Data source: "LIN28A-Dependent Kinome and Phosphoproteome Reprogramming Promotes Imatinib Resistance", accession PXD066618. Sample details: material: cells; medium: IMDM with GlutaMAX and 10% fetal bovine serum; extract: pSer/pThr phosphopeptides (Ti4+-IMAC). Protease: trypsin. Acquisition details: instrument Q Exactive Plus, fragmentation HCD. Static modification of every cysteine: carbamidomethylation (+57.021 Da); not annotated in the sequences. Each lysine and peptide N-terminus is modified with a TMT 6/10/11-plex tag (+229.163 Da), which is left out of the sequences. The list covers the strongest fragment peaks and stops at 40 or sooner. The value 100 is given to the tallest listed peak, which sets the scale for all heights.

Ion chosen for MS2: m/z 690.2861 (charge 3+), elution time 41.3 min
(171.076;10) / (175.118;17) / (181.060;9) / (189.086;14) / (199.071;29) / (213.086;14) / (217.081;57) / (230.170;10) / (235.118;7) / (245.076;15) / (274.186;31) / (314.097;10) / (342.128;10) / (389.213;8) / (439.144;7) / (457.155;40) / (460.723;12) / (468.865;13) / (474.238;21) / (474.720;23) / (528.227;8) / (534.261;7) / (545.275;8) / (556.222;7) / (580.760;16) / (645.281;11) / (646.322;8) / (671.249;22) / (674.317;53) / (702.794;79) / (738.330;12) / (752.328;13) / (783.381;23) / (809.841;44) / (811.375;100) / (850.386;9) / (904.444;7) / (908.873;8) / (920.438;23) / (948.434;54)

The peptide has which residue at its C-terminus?
Residue: serine (S).

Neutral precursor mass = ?
Evaluating 3 × (m/z − 1.00728) gives 2067.836 Da.

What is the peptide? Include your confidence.
EDAEHHPDEDVDESES (confident)

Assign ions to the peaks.
213.086 -> internal PD; 217.081 -> y(2)-H2O; 230.170 -> intact tag; 235.118 -> internal HP; 245.076 -> internal DE; 342.128 -> internal PDE; 457.155 -> internal PDED; 474.238 -> b(2); 474.720 -> b(6) 2+; 545.275 -> b(3); 556.222 -> internal PDEDV; 580.760 -> b(8) 2+; 645.281 -> b(9) 2+; 646.322 -> a(4); 671.249 -> internal PDEDVD; 674.317 -> b(4); 702.794 -> b(10) 2+; 752.328 -> b(11) 2+; 783.381 -> a(5); 809.841 -> b(12) 2+; 811.375 -> b(5); 908.873 -> b(14)-H2O 2+; 920.438 -> a(6); 948.434 -> b(6)